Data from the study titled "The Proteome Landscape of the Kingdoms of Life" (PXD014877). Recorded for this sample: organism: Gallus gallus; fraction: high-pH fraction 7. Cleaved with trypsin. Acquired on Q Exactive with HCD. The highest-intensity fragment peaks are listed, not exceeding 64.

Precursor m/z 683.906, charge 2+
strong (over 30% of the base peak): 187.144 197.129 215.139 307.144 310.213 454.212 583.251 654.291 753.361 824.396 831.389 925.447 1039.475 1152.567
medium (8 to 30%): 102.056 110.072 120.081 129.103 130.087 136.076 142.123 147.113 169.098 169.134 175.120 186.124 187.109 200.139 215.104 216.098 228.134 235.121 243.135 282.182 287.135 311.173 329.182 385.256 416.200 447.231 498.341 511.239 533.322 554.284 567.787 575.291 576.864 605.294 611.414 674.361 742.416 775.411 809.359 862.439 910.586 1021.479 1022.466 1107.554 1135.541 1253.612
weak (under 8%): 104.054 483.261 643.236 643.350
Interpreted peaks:
ion	m/z
imm. E	102.056
y1	175.120
a2	187.109
b2	215.104
y3	385.256
b8-NH3^2+	483.261
y4	498.341
y9^2+	576.864
y5	611.414
y7	910.586
Proposed peptides:
#1 DVLENK[Carbamidomethyl]LLPLR - 0.35